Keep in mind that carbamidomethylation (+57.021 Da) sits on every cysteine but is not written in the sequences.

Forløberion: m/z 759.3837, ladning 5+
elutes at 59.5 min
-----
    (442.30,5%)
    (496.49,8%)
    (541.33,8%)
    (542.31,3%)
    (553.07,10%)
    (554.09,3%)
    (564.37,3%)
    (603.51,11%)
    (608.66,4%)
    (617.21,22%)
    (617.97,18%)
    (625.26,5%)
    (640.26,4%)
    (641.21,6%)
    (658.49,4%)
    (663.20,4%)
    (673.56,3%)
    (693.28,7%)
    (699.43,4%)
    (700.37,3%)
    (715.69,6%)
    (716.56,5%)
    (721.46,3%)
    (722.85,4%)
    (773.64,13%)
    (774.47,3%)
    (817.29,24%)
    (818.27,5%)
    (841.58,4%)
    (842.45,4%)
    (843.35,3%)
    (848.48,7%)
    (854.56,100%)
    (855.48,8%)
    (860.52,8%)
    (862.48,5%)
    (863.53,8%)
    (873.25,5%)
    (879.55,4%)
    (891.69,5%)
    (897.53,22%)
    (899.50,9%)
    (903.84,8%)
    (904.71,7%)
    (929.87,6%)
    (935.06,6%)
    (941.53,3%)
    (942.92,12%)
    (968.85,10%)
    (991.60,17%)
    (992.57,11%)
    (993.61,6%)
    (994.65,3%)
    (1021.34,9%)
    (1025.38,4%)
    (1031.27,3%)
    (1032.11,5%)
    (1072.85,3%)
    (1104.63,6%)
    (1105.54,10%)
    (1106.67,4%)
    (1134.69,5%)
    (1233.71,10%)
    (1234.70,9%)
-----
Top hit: KLAEVTGYEIEPADDLIESSSDN[Deamidated]GAYITVHSAIKR
Reliability: 90%
Elemental formula: C165H262N42O60
Calculated mass: 3791.8741 Da
Share of listed intensity explained: 52%
Cleavages seen: 12 of 34
Source protein: Aspartate ammonia-lyase (aspA, U1EXG3)
Residues: 163-197
Protein's organism: Cutibacterium granulosum
Neutral mass: 3791.882 Da
Residues the ladder does not order: K1-E4, T6-G7, P12-I17, D22-R35
Peak annotations:
b4 442.30
b9^2+ 496.49
b5 541.33
b5 13C 542.31
b10^2+ 553.07
b7 699.43
y14^2+ 773.64
y15^2+ 817.29
y24^3+ 854.56
y16^2+ 860.52
b8 862.48
y25^3+ 897.53
y17^2+ 903.84
y18^2+ 968.85
b9 991.60
b9 13C 992.57
b10 1104.63
b11 1233.71
b11 13C 1234.70

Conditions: Source species: Cutibacterium granulosum DSM 20700. Protease for the digest: trypsin. The fragmentation method was CID, and the measurements were made on Orbitrap Fusion Lumos. Fragment tolerance: 0.5 m/z.